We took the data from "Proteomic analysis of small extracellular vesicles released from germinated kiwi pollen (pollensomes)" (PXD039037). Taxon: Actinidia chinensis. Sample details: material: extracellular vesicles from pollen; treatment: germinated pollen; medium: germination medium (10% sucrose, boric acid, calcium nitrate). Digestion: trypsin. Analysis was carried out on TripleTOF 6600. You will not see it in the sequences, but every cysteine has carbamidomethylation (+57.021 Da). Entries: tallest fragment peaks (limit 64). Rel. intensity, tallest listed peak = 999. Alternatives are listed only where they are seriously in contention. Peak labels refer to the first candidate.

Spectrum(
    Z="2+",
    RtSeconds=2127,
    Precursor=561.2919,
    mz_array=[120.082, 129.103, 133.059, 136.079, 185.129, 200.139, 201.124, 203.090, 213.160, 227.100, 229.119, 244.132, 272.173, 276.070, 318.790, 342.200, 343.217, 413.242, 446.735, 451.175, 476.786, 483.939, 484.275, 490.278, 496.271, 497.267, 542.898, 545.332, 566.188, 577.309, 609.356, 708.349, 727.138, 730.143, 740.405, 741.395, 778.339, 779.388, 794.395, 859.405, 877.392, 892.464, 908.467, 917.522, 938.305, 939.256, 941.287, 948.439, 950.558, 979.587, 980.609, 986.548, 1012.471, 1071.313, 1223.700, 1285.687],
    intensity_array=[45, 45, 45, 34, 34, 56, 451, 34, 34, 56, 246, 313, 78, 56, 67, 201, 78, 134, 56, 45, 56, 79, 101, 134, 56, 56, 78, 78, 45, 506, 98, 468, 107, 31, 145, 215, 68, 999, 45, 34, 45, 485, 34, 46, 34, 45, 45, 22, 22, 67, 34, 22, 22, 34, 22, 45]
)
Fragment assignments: 272.17 = y2 +PR | 490.28 = y4 +FA | 577.31 = y5 +S | 708.35 = y6 +M | 779.39 = y7 +A | 892.46 = y8 +I | 446.74 = y8^2+ | 229.12 = b2 +DI | 342.20 = b3 +I | 413.24 = b4 +A | 201.12 = a2 | 185.13 = internal IA | 120.08 = F immonium
ID: DIIAMSFAPR at M+1
Confidence in the match: fairly confident, 85%
Next best: another sequence or form (doubtful, 15%)
Matched intensity: 59%; Neutral mass: 1120.569 Da (M+1 peak)